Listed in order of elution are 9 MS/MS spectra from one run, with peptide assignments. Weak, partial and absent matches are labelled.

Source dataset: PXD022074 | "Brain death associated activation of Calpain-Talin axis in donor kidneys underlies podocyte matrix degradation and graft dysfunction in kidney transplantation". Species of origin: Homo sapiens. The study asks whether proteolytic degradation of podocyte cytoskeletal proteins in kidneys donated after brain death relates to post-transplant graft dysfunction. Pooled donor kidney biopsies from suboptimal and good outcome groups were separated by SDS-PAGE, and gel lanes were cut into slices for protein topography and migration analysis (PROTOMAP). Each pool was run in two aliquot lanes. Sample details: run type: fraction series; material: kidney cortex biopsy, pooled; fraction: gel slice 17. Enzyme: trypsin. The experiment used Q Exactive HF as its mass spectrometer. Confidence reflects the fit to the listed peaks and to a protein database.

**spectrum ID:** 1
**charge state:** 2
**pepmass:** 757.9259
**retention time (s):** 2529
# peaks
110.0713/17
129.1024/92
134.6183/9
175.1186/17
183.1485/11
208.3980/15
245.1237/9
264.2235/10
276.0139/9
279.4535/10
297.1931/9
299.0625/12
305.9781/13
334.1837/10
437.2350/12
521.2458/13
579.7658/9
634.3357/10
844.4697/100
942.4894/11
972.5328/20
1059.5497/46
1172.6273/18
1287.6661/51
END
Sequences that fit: {"KVDLSQPLIATC[Propionamide]R": 0.70}
Peak labels:
- y1, 175.12
- y4, 521.25
- y5, 634.34
- y7, 844.47
- y8, 972.53
- y9, 1059.55
- y10, 1172.63
- y11, 1287.67

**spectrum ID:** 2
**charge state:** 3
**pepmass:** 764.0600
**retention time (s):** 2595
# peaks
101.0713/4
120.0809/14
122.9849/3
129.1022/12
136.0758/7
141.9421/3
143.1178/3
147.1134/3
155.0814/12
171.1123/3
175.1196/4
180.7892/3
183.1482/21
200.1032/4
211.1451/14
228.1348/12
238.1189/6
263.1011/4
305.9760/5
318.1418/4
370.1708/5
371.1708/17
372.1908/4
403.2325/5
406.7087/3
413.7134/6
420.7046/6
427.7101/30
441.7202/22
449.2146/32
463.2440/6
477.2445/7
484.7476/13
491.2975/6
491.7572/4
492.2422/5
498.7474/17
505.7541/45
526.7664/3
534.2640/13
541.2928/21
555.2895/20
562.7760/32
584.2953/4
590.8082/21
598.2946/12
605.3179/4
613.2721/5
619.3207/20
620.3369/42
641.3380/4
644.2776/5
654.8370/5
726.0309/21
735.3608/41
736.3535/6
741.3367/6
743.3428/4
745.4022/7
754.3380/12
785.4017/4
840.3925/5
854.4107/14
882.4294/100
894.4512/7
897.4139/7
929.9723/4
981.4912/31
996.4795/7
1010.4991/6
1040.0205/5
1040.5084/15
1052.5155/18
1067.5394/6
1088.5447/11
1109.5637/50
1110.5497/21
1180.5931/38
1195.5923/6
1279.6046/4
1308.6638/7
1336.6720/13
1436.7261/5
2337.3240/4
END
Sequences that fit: {"LPGYASHQVGVAGAVFDESTRK isolated at M+1": 0.99}
Protein's organism: Homo sapiens
Peak labels:
- y1, 147.11
- y4, 491.30
- y5, 620.34
- y6, 735.36
- y7, 882.43
- y7(2+), 441.72
- y8, 981.49
- y9(2+), 526.77
- y13, 1336.67
- y17(2+), 894.45
- y18(2+), 929.97
- y20(2+), 1040.02
- y21(2+), 1088.54
- y21(3+), 726.03
- b2, 211.15
- b8, 854.41
- b8(2+), 427.71
- b9(2+), 477.24
- b10, 1010.50
- b10(2+), 505.75
- b11, 1109.56
- b11(2+), 555.29
- b12, 1180.59
- b12(2+), 590.81
- b13(2+), 619.32
- b14, 1308.66
- b14(2+), 654.84
- y1-H2O, 129.10
- a2, 183.15
- internal VA-CO, 143.12
- internal PG, 155.08
- internal VA, 171.11
- internal AGA, 200.10
- internal QV, 228.13
- internal FD, 263.10
- internal PGY, 318.14
- internal PGYASH, 613.27
- Imm-Q, 101.07
- Imm-F, 120.08
- Imm-Y, 136.08

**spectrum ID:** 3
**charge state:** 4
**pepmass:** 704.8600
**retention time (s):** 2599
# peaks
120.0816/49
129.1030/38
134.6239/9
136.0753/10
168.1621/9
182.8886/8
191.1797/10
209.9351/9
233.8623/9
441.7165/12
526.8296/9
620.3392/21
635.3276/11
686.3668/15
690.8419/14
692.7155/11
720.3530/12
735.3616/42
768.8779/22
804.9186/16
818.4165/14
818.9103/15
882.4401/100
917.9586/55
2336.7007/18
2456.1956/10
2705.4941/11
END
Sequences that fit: {"EGPSRLPGYASHQVGVAGAVFDESTRK isolated at M+1": 0.90}
Protein's organism: Homo sapiens
Peak labels:
- y5, 620.34
- y6, 735.36
- y7, 882.44
- y7(2+), 441.72
- b13(2+), 690.84
- b15(2+), 768.88
- b16(2+), 818.42
- b19(2+), 917.96
- y1-H2O, 129.10
- Imm-F, 120.08
- Imm-Y, 136.08

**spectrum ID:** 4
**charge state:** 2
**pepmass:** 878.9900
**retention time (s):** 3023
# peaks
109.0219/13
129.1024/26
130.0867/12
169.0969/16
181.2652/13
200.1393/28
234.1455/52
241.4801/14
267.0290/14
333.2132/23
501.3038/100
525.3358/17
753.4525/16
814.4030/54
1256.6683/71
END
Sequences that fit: no peptide assigned

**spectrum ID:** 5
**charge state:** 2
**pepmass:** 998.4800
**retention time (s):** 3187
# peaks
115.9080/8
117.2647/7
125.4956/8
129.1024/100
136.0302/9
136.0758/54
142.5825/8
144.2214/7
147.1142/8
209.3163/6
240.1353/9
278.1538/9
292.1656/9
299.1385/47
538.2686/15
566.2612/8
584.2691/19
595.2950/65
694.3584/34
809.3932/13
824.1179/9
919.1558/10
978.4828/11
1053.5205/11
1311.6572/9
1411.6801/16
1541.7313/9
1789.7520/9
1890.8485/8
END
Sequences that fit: {"YYKETSGLMLDVGPYMK isolated at M+1": 0.99}
Protein's organism: Homo sapiens
Peak labels:
- y1, 147.11
- y2, 278.15
- y4, 538.27
- y5, 595.30
- y6, 694.36
- y7, 809.39
- y9, 1053.52
- y13, 1411.68
- b4, 584.27
- y1-H2O, 129.10
- b4-H2O, 566.26
- a2, 299.14
- internal YK, 292.17
- Imm-Y, 136.08

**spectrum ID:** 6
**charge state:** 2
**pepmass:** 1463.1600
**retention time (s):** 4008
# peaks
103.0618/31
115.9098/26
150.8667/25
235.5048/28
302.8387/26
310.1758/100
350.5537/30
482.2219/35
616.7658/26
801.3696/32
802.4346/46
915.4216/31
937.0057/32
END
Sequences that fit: {"TMVGFGPEDDHFVAELTYNYGVGDYK isolated at M+1": 0.60}
Peak labels:
- y2, 310.18
- y4, 482.22
- y7, 801.37
- y8, 915.42

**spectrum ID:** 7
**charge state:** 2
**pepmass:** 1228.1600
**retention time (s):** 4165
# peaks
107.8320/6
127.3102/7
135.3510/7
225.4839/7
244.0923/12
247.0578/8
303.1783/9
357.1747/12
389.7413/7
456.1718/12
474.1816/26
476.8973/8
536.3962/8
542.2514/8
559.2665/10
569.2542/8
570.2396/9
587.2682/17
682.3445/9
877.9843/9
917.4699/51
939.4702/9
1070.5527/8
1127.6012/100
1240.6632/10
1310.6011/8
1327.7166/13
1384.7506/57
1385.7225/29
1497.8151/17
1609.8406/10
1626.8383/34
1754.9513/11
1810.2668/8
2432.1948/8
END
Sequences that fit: {"ETNELLKELGSLPLPLSTSEQR isolated at M+1": 0.90}
Protein's organism: Homo sapiens
Peak labels:
- y2, 303.18
- y8, 917.47
- y13, 1384.75
- y14, 1497.82
- y15, 1626.84
- y16, 1754.95
- y16(2+), 877.98
- b4, 474.18
- b5, 587.27
- b9, 1070.55
- b10, 1127.60
- b12, 1327.72
- y15-NH3, 1609.84
- b4-H2O, 456.17
- b5-H2O, 569.25
- b5-NH3, 570.24
- b6-H2O, 682.34
- b8-H2O, 939.47
- internal NE, 244.09
- internal NEL, 357.17

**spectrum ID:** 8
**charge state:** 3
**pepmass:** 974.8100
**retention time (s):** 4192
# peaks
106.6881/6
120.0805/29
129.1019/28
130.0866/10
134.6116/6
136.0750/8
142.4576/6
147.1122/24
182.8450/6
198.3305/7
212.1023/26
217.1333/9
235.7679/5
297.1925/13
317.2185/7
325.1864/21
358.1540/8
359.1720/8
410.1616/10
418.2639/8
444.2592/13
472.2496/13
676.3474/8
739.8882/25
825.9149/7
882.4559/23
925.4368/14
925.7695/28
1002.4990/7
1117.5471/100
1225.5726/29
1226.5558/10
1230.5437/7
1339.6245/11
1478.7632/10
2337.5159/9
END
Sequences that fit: {"FPGGLSEPEEDIGDTAVREVFEETGIK isolated at M+1": 0.90}
Protein's organism: Homo sapiens
Peak labels:
- y1, 147.11
- y3, 317.22
- y4, 418.26
- y6, 676.35
- y13, 1478.76
- y13(2+), 739.89
- y15(2+), 825.91
- y16(2+), 882.46
- y20(2+), 1117.55
- y22(2+), 1225.57
- b4, 359.17
- b5, 472.25
- y1-H2O, 129.10
- y1-NH3, 130.09
- a2, 217.13
- a5, 444.26
- internal PGG, 212.10
- internal PGGL, 325.19
- Imm-F, 120.08

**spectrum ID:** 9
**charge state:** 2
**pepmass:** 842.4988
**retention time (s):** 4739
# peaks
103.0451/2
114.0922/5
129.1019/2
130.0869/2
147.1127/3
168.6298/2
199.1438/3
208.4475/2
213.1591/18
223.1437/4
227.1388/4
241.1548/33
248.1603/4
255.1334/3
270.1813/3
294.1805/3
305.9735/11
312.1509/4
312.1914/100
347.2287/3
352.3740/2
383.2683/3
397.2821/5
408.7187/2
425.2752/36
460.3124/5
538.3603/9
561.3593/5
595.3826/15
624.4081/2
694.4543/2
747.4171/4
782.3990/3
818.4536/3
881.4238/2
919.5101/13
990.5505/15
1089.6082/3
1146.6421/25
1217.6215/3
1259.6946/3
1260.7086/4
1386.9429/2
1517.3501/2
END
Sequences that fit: {"[Acetyl]-VVALIGVATAADTLVTK": 0.90}
Protein's organism: Homo sapiens
Peak labels:
- y1, 147.11
- y2, 248.16
- y3, 347.23
- y4, 460.31
- y5, 561.36
- y7, 747.42
- y8, 818.45
- y9, 919.51
- y10, 990.55
- y11, 1089.61
- y12, 1146.64
- b2, 241.15
- b3, 312.19
- b4, 425.28
- b5, 538.36
- b6, 595.38
- b7, 694.45
- y1-H2O, 129.10
- y1-NH3, 130.09
- b2-H2O, 223.14
- b3-H2O, 294.18
- a1, 114.09
- a2, 213.16
- a4, 397.28
- internal IGV, 270.18